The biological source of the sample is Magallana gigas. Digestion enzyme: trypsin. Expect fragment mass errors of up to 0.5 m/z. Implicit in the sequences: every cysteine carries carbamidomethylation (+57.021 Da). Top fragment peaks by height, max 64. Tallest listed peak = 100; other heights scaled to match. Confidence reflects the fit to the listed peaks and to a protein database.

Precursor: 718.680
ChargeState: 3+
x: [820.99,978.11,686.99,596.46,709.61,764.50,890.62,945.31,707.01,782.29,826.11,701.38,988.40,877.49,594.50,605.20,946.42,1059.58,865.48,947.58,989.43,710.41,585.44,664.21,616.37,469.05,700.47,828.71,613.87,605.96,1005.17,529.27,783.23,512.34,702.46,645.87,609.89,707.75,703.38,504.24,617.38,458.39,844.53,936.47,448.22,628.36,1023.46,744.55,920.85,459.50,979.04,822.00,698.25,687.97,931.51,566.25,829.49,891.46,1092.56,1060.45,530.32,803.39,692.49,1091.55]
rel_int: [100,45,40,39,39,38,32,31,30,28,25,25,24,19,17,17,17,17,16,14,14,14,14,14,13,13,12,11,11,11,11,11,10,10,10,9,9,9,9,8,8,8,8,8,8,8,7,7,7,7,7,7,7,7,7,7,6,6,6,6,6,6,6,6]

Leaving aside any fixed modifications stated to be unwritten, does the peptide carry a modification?
No modification to report.

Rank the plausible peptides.
RVQPVDGIASWYDYENNK
Est. probability: 99%

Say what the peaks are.
| m/z | ion |
|---|---|
| 469.05 | b9++ |
| 504.24 | y4 |
| 512.34 | b10++ |
| 566.25 | y8++ |
| 596.46 | b11-H2O++ |
| 605.20 | b11++ |
| 609.89 | y9++ |
| 686.99 | b12++ |
| 744.55 | b13++ |
| 782.29 | y6 |
| 783.23 | y6 13C |
| 826.11 | b14++ |
| 865.48 | b8 |
| 890.62 | b15++ |
| 936.47 | b9 |
| 945.31 | y7 |
| 946.42 | y7 13C |
| 1023.46 | b10 |

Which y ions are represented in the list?
y4, y6, y7, y8 and y9.

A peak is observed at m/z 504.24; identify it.
The peak at m/z 504.24 is y4: the last 4 residues (ENNK), charge 1+.

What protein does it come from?
Cytochrome c oxidase subunit 4 (A0A8W8JWL7), residues 186 to 203 (not unique: other genes encoding it, 6).

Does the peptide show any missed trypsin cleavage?
Yes: after R1 (1 in all).